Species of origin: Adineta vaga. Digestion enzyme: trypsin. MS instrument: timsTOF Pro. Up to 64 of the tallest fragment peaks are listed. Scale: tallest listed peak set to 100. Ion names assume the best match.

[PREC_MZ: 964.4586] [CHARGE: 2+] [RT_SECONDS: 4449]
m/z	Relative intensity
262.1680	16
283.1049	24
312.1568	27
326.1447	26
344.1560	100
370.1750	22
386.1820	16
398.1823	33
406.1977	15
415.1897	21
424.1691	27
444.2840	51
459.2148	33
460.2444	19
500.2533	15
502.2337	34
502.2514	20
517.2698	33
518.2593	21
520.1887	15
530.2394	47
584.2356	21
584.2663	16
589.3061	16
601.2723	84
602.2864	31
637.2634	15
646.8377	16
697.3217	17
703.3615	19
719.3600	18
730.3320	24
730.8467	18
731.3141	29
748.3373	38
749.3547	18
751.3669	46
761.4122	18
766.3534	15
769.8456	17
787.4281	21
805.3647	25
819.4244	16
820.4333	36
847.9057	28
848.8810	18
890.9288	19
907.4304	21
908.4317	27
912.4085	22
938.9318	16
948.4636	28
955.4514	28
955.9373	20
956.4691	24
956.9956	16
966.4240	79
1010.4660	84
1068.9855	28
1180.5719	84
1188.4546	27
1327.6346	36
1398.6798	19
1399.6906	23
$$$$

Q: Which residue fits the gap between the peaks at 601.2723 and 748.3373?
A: The gap equals 147.0650 and corresponds to phenylalanine (F), which has a residue mass of 147.0684.

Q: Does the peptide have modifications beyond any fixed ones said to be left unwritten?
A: Modified: yes (carbamidomethylation on C10).

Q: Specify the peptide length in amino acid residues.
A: 17 residues in total.

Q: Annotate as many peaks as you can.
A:
m/z 460.2444: y4
m/z 517.2698: y5
m/z 751.3669: y7
m/z 1010.4660: y9
m/z 1180.5719: y11
m/z 1327.6346: y12
m/z 1398.6798: y13
m/z 907.4304: y16^2
m/z 344.1560: b3
m/z 530.2394: b4
m/z 601.2723: b5
m/z 748.3373: b6
m/z 805.3647: b7
m/z 847.9057: y15-18^2
m/z 326.1447: b3-18
m/z 584.2356: b5-17
m/z 730.3320: b6-18
m/z 731.3141: b6-17
m/z 955.4514: parent-18^2
m/z 955.9373: parent-17^2
m/z 386.1820: int QWA
m/z 1399.6906: y13 13C

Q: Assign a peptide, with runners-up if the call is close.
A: NTQWAFGIVC(+57.02)YAGPDTK (99%)

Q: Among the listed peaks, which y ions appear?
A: y4, y5, y7, y9, y11, y12, y13 and y16.